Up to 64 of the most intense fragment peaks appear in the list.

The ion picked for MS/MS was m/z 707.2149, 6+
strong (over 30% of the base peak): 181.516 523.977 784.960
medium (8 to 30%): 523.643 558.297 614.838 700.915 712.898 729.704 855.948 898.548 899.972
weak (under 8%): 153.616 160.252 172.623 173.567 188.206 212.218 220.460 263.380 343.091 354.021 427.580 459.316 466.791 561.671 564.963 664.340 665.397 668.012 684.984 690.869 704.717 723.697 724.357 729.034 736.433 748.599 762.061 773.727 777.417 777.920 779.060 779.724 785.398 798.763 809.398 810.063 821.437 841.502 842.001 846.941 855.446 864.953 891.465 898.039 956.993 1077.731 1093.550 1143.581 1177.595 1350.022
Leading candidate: DVLHTVAELHLPVESSANSQGVC(+57.02)LLPAATVETLLVDKRR [very likely, 90%]
Elemental formula: C184H309N53O59S; Calculated mass: 4237.2529 Da; Protein's organism: Chlamydomonas reinhardtii; Neutral mass: 4237.246 Da; Residues the ladder does not order: D1-H10, P12-V13, S15-A17, S19-G21, T29-D36, K37-R39
Fragment annotation: 459.316 y3 +KRR, 665.397 y11++, 700.915 y12++ +A, 736.433 y13++ +A, 784.960 y14++ +P, 523.643 y14+++, 841.502 y15++ +L, 898.039 y16++ +L, 558.297 b10++, 614.838 b11++ +L, 712.898 b13++ +PV, 777.417 b14++ +E, 899.972 b17++ +SSA, 956.993 b18++ +N, 729.034 b21+++ +SQG, 762.061 b22+++ +V, 855.446 b16-H2O++, 523.977 y14+++ iso1, 777.920 b14++ iso1, 842.001 y15++ iso1, 855.948 b16-H2O++ iso1, 898.548 y16++ iso1

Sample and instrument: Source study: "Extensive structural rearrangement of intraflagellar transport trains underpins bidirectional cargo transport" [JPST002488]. Material from Chlamydomonas reinhardtii was analysed. Conditions of this sample: strain: CC-4422 (dhc1b-3, mt+); genotype: dhc1b-3 temperature-sensitive dynein-2 heavy chain mutant; material: cilia; treatment: 34 °C for 10 hours, in situ DSSO cross-linking; medium: Tris-acetate-phosphate (TAP); extract: DSSO cross-linked peptides, size exclusion chromatography fraction; fraction: SEC B2. Protein cleavage by trypsin. Instrument for these spectra: Orbitrap Eclipse.